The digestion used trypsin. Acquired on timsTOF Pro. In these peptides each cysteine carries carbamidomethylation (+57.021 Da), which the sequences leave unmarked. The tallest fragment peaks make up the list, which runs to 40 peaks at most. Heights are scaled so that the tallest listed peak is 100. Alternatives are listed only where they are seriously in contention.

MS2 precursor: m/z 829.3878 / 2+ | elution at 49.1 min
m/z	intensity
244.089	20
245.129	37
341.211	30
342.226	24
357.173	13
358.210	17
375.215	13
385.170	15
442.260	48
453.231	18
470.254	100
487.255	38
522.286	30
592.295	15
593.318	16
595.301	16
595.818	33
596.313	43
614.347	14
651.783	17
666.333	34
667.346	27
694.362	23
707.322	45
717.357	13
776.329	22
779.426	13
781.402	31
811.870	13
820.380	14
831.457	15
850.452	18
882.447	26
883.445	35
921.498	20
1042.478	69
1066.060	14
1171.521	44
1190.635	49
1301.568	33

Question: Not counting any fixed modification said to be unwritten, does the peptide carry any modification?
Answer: No, there is none to report.

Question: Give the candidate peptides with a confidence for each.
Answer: {"MLLEECTSTAFLDK": "99%"}

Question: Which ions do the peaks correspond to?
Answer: 1042.478 -> y9, 707.322 -> y12^2+, 1171.521 -> y10, 487.255 -> b4, 245.129 -> b2, 781.402 -> y7, 522.286 -> y4, 882.447 -> y8, 694.362 -> y6, 776.329 -> b6, 358.210 -> b3, 593.318 -> y5, 820.380 -> precursor-H2O^2+, 375.215 -> y3

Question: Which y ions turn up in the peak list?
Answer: y3, y4, y5, y6, y7, y8, y9, y10 and y12.

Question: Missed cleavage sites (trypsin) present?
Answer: None present.

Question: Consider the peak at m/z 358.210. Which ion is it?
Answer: The peak at m/z 358.210 is b3: the first 3 residues (MLL), charge 1+.

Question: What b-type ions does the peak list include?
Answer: b2, b3, b4 and b6.